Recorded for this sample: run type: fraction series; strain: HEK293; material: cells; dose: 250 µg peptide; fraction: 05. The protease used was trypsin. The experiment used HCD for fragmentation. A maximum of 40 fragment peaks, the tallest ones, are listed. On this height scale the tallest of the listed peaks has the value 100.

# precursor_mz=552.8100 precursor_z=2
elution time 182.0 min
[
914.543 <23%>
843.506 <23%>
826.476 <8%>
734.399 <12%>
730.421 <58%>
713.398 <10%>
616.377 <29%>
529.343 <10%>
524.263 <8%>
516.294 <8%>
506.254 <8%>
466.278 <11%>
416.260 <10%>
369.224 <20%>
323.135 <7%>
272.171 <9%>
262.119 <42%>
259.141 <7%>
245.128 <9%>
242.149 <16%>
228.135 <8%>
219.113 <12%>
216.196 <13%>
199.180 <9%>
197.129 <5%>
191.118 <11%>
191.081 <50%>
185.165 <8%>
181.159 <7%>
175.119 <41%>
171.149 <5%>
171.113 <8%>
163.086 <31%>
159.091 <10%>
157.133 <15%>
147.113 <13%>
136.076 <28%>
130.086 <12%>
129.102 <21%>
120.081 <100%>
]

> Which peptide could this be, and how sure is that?
[+43.0058]-FALNSLLQR
Posterior probability: 99%
Alternatives: none in contention

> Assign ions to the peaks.
175.119 = y(1), 416.260 = y(3), 529.343 = y(4), 616.377 = y(5), 730.421 = y(6), 843.506 = y(7), 914.543 = y(8), 191.081 = b(1), 262.119 = b(2), 713.398 = y(6)-NH3, 826.476 = y(7)-NH3, 163.086 = a(1), 228.135 = int LN, 242.149 = int LQ, 120.081 = F immonium

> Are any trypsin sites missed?
The peptide contains none.

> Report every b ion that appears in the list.
b1 and b2.

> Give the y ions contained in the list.
y1, y3, y4, y5, y6, y7 and y8.

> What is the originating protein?
Homeobox protein cut-like 1 (CUX1, P39880), residues 478 to 486.